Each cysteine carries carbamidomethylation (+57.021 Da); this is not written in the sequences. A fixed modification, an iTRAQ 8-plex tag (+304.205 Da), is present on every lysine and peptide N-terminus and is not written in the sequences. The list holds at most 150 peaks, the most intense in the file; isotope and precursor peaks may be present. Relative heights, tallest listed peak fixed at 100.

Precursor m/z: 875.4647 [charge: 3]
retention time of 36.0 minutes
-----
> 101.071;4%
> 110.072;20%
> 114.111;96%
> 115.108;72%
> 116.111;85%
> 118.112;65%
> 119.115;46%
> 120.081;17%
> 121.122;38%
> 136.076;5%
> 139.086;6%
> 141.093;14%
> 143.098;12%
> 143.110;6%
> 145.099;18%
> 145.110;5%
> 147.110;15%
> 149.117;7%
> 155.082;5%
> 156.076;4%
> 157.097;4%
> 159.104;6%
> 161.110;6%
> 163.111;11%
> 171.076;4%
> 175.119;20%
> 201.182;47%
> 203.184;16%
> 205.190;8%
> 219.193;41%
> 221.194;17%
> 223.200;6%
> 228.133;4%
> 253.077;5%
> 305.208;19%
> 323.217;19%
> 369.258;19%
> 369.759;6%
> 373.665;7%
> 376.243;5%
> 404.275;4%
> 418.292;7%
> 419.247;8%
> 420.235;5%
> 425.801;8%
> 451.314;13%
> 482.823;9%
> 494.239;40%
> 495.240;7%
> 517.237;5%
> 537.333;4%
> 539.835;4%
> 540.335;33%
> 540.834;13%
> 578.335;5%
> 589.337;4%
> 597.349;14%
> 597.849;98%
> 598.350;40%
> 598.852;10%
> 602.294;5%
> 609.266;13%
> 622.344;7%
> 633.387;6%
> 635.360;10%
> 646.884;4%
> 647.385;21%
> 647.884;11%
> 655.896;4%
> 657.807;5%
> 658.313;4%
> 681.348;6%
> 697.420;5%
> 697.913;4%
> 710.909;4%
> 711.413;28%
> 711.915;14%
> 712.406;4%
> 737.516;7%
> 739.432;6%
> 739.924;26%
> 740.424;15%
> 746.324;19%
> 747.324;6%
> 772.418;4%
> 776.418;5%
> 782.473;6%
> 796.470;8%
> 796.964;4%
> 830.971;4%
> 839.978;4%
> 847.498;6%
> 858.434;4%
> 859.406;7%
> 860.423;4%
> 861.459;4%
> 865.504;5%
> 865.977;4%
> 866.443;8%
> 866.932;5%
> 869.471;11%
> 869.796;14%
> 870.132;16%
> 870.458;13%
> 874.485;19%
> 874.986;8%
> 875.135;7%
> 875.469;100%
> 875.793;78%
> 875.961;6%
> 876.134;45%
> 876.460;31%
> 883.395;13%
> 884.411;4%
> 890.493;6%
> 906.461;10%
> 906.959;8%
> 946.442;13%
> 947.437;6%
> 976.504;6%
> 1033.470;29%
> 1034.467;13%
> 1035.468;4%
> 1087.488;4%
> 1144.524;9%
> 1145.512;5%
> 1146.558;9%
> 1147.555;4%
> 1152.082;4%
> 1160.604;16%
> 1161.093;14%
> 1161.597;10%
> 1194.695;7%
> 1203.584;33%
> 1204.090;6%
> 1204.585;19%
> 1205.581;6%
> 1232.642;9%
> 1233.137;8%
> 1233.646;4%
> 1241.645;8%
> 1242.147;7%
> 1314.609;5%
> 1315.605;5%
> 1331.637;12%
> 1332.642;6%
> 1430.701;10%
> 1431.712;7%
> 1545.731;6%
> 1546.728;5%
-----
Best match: KLNDDVQGLSSLHDSTMR
How sure: secure
Monoisotopic mass: 2623.3849 Da
Bonds covered: 15 of 17
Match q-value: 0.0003
Source protein: Laminin subunit gamma-1 (C7M84_012048, A0A3R7NXU5)
Residues: 901-918
Measured neutral mass: 2623.372 Da
Fragment assignments: 175.119 = y1, 494.239 = y4, 609.266 = y5, 746.324 = y6, 373.665 = y6^2+, 859.406 = y7, 946.442 = y8, 1033.470 = y9, 517.237 = y9^2+, 1146.558 = y10, 1203.584 = y11, 602.294 = y11^2+, 1331.637 = y12, 1430.701 = y13, 1545.731 = y14, 737.516 = b1, 369.258 = b1^2+, 425.801 = b2^2+, 482.823 = b3^2+, 540.335 = b4^2+, 1194.695 = b5, 597.849 = b5^2+, 647.385 = b6^2+, 711.413 = b7^2+, 739.924 = b8^2+, 796.470 = b9^2+, 839.978 = b10^2+, 1314.609 = y12-NH3, 657.807 = y12-NH3^2+, 589.337 = b5-NH3^2+, 830.971 = b10-H2O^2+, 869.471 = precursor-H2O^3+, 875.469 = precursor^3+, 228.133 = int LN, 101.071 = immonium Q, 110.072 = immonium H, 114.111 = reporter, 115.108 = reporter, 116.111 = reporter, 118.112 = reporter, 119.115 = reporter, 121.122 = reporter, 369.759 = b1^2+ M+1, 495.240 = y4 M+1, 540.834 = b4^2+ M+1, 598.350 = b5^2+ M+1, 598.852 = b5^2+ M+2, 647.884 = b6^2+ M+1, 658.313 = y12-NH3^2+ M+1, 711.915 = b7^2+ M+1, 740.424 = b8^2+ M+1, 747.324 = y6 M+1, 1034.467 = y9 M+1, 1035.468 = y9 M+2, 1147.555 = y10 M+1, 1204.585 = y11 M+1, 1205.581 = y11 M+2, 1315.605 = y12-NH3 M+1, 1332.642 = y12 M+1, 1431.712 = y13 M+1, 1546.728 = y14 M+1

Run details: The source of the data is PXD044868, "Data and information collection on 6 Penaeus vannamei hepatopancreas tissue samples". The origin of the sample is Penaeus vannamei. The sample: material: hepatopancreas; treatment: white spot syndrome virus infection; time: 12 h post infection. Proteolysis: trypsin. Recorded on Q Exactive HF.